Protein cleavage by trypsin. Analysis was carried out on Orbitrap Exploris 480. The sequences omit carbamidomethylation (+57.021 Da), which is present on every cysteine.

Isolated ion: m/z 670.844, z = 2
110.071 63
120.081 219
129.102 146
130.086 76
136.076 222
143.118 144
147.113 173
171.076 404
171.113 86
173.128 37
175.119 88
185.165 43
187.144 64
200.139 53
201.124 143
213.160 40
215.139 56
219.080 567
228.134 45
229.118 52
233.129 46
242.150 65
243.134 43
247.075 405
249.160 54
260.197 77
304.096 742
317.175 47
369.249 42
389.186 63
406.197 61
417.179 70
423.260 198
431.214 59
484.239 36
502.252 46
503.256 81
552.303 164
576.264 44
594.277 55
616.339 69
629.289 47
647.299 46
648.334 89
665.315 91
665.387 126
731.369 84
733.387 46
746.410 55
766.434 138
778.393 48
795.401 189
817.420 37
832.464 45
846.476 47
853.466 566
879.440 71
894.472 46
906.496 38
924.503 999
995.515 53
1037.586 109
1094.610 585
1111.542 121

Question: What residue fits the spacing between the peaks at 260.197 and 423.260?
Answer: Gap: 163.063 | Match: tyrosine (Y) | Residue mass: 163.063

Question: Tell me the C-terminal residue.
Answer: It is lysine (K).

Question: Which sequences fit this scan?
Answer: DMGLASTLEYIK, 99%

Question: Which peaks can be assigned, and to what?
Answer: y1-H2O (129.102); y1-NH3 (130.086); imm Y (136.076); int. GL-CO (143.118); y1 (147.113); int. GL (171.113); int. TL-CO (187.144); int. TL (215.139); a2 (219.080); int. GLA (242.150); int. LE (243.134); b2 (247.075); y2 (260.197); b3 (304.096); a4 (389.186); int. LEY (406.197); b4 (417.179); y3 (423.260); int. STLE (431.214); y4 (552.303); y5 (665.387); y6 (766.434); y7 (853.466); y8-H2O (906.496); y8 (924.503); y9 (1037.586); y10 (1094.610)

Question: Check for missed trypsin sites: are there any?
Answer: No site was missed.

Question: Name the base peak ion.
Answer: The ion y8 gives the peak at m/z 924.503; it corresponds to the last 8 residues (ASTLEYIK), charge 1+.